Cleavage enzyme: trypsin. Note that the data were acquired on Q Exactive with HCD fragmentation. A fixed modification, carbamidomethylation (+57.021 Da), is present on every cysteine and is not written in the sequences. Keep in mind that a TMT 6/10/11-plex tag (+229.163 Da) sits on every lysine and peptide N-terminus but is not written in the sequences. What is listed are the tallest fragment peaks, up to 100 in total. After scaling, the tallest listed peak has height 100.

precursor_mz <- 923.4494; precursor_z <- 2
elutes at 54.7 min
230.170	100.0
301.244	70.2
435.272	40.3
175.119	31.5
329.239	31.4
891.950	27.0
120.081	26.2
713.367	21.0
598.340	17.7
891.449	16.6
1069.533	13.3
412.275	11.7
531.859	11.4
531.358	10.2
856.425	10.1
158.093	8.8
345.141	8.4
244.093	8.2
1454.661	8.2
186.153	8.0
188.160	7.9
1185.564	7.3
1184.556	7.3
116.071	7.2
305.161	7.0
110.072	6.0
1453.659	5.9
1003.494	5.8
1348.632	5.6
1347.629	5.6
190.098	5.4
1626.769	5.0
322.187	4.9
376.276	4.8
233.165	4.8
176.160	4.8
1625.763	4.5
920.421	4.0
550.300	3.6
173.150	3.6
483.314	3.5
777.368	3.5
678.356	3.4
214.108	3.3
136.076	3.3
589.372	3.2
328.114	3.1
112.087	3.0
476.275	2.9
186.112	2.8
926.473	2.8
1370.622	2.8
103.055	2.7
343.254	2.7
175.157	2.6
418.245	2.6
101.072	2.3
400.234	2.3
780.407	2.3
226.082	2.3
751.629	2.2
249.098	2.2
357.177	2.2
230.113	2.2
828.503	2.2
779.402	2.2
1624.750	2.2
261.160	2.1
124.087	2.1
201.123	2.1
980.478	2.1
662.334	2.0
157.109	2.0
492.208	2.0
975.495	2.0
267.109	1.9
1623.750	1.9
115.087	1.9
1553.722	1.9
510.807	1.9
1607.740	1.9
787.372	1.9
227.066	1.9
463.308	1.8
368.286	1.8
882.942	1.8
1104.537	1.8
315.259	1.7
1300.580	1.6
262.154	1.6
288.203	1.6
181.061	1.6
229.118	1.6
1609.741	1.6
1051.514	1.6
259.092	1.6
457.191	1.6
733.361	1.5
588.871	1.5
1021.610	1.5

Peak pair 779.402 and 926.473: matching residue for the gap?
Subtraction gives 147.071, which matches the residue mass of phenylalanine (F) (147.068).

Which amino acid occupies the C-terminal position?
Arginine, symbol R.

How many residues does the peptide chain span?
The peptide has 13 residues.

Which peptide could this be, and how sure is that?
VM(ox)ADDE(me)FTQDLFR
Chance of being right: 0.90

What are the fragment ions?
cleaved tag (230.170); a1 (301.244); y3 (435.272); y1 (175.119); b1 (329.239); precursor-CH4SO++ 13C (891.950); F immonium (120.081); b5-CH4SO (713.367); b4-CH4SO (598.340); precursor-CH4SO++ (891.449); y8 (1069.533); b2-CH4SO (412.275); b6-CH4SO (856.425); y1-NH3 (158.093); int. TQD (345.141); y12-CH4SO 13C (1454.661); y9 13C (1185.564); y9 (1184.556); y2-NH3 (305.161); y12-CH4SO (1453.659); b7-CH4SO (1003.494); b10-CH4SO 13C (1348.632); b10-CH4SO (1347.629); y2 (322.187); b6 (920.421); y4 (550.300); b3-CH4SO (483.314); b5 (777.368); y5 (678.356); R-NH3 immonium (112.087); b2 (476.275); y7 (926.473); y11 (1370.622); y3-NH3 (418.245); Q immonium (101.072); int. QDL (357.177); y6 (779.402); b4 (662.334); y1-H2O (157.109); int. FTQD (492.208); b8-CH4SO (1104.537); y8-H2O (1051.514)

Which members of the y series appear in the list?
y1, y2, y3, y4, y5, y6, y7, y8, y9 and y11.

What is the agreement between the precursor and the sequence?
By calculation the m/z is 923.4482, which means an error of +1.3 ppm.

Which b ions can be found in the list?
b1, b2, b4, b5 and b6.

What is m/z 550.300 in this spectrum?
What appears at m/z 550.300 is y4, namely the last 4 residues (DLFR), charge 1+.